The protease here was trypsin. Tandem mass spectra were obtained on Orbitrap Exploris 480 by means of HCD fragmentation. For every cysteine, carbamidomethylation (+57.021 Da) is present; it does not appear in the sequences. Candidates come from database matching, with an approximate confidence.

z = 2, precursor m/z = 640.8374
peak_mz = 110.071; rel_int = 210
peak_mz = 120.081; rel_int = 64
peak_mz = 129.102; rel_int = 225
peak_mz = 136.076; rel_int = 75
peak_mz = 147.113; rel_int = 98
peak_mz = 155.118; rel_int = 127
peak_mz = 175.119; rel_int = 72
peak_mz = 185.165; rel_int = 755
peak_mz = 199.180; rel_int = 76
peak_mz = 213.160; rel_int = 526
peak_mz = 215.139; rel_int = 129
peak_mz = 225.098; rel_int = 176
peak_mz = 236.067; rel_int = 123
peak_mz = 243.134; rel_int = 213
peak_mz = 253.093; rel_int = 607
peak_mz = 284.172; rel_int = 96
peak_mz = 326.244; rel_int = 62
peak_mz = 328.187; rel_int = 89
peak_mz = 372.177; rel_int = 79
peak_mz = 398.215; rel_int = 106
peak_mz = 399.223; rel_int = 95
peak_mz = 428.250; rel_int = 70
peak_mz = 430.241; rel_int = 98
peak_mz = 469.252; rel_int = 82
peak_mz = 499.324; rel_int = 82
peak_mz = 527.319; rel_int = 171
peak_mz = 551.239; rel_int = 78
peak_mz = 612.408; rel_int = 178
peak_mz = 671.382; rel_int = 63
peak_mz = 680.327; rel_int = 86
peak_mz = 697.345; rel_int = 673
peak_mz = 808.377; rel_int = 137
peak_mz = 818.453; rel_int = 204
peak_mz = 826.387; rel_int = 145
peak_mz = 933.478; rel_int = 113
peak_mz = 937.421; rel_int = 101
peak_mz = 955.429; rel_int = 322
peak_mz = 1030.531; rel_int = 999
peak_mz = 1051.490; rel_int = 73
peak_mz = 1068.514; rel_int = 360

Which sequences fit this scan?
VIIEEPMANHK
Confidence: confident
Lower-ranked matches: none in contention

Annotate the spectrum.
110.071 = imm. H, 129.102 = y(1)-H2O, 147.113 = y(1), 185.165 = a(2), 213.160 = b(2), 215.139 = int IE-CO, 243.134 = int IE, 284.172 = y(2), 326.244 = b(3), 372.177 = int IEE, 398.215 = y(3), 469.252 = y(4), 551.239 = int PMANH, 697.345 = y(6), 808.377 = y(7)-H2O, 826.387 = y(7), 937.421 = y(8)-H2O, 955.429 = y(8), 1051.490 = y(9)-NH3, 1068.514 = y(9)
Apparently also in the isolation window: DHPDFIQPASR/2 at m/z 641.81, with 175.119 = y(1), 253.093 = b(2), 430.241 = y(4), 671.382 = y(6), 818.453 = y(7), 933.478 = y(8), 1030.531 = y(9)